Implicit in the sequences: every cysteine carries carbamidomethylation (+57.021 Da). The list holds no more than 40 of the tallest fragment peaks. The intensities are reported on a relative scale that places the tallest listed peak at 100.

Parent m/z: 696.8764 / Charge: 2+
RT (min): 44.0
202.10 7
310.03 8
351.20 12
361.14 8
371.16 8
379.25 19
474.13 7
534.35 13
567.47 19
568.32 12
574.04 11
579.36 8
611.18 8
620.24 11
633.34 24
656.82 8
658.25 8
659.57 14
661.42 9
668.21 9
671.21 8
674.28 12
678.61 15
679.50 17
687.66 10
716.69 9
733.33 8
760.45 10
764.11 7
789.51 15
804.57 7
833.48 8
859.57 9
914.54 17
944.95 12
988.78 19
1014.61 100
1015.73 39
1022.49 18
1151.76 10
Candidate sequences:
- GPSHPQGVVYPVR - 0.99
Precursor mass error: +5.2 ppm; Intensity explained: 54%; Bonds covered: 7 of 12; Precursor neutral mass: 1391.738 Da
Interpreted peaks: y3 371.16, y4 534.35, y5 633.34, y7 789.51, y9 1014.61, y10 1151.76, b4 379.25, b7 661.42, b8 760.45, b9 859.57, b10 1022.49, y12-H2O²⁺ 659.57, b4-H2O 361.14, a4 351.20, y9+i 1015.73

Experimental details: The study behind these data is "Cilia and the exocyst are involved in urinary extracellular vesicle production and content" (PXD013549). The analysed material came from Canis lupus familiaris. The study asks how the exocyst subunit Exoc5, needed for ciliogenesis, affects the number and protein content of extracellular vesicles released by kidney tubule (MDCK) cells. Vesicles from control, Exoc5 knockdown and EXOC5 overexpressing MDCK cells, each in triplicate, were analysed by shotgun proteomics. Conditions of this sample: strain: MDCK; material: extracellular vesicles from conditioned medium; medium: MEM with 5% exosome-depleted FBS; extract: ultracentrifugation pellet, tryptic digest. Protease: trypsin. Spectra from LTQ Orbitrap Elite. Low-resolution MS/MS; allow 0.5 m/z on fragment masses.